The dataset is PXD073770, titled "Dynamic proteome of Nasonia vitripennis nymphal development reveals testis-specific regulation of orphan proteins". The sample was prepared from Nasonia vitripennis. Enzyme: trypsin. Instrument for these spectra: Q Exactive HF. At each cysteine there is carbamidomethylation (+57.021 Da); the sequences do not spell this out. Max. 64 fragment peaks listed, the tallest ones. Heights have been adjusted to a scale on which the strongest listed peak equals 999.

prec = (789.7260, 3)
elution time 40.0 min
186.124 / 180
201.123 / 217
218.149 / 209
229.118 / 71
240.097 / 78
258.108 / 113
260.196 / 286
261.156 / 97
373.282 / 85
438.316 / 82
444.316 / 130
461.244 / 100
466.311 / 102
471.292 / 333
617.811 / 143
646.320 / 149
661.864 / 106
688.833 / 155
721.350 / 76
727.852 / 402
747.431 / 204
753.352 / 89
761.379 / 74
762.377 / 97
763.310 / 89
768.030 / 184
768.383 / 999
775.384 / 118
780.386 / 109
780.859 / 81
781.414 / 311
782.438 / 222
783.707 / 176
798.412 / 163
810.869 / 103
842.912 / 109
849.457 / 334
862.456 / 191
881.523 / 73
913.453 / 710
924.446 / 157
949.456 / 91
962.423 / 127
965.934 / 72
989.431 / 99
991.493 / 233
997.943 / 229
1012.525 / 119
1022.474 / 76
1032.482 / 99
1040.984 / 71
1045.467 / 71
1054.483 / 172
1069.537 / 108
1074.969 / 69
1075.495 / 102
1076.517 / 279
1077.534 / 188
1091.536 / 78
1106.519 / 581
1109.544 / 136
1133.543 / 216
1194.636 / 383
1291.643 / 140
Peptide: RPIVM(+15.99)NADYGKDEDSSEALLK
Estimated probability: 90%
Other contenders: -
Calculated mass: 2366.1424 Da | Error: +5.8 ppm | Backbone bonds with an ion: 11 of 20
Fragment assignments: int GK 186.124; y2 260.196; y3 373.282; a4 438.316; y4 444.316; b4 466.311; y11^2+ 617.811; y12^2+ 646.320; b12^2+ 688.833; y13^2+ 727.852; y7 747.431; b13^2+ 753.352; precursor-64^3+ 768.383; precursor-18^3+ 783.707; b14^2+ 810.869; b8-64 849.457; y8 862.456; b8 913.453; b17^2+ 962.423; b18-17^2+ 989.431; y9 991.493; b18^2+ 997.943; b9-64 1012.525; b19-18^2+ 1045.467; b19^2+ 1054.483; b10-64 1069.537; b9 1076.517; y10 1106.519; b10 1133.543; y12 1291.643